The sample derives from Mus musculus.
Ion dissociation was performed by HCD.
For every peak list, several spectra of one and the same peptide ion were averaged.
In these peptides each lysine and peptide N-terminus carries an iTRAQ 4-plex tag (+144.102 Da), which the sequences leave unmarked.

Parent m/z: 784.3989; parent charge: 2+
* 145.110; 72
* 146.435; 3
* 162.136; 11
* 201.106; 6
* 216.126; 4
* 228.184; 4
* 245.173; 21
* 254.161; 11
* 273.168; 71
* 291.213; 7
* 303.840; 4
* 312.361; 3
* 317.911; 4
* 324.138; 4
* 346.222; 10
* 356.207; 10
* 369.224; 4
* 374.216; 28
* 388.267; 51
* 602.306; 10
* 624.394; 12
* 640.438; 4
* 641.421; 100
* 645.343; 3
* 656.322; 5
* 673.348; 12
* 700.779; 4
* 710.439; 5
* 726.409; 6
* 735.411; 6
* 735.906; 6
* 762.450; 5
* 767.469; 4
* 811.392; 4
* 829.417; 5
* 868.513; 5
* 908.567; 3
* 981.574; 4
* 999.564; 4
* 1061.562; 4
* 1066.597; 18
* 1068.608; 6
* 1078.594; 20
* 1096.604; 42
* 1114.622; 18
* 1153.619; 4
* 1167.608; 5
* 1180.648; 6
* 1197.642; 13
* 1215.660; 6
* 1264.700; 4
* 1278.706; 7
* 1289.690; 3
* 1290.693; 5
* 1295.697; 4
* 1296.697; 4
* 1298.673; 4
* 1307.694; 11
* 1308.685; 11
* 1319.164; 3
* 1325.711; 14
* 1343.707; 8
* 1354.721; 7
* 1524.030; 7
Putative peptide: QTPMASS[Phospho]PRPK
Chance of being right: 0.95
Other candidates: -
PTMs: phosphorylation on S7
Calculated mass: 1566.7833 Da
Order taken from the database: P3-M4, S6-S7, P8-R9
Fragment annotation:
291.213	y1
388.267	y2
641.421	y4
273.168	b1
374.216	b2
602.306	b4
673.348	b5
624.394	y4-NH3
710.439	y5-H3PO4
868.513	y7-H3PO4
999.564	y8-H3PO4
1096.604	y9-H3PO4
1197.642	y10-H3PO4
356.207	b2-H2O
656.322	b5-NH3
245.173	a1
346.222	a2
645.343	a5
735.411	parent-H3PO4++
254.161	internal PR
145.110	tag ion
735.906	parent-H3PO4++ M+1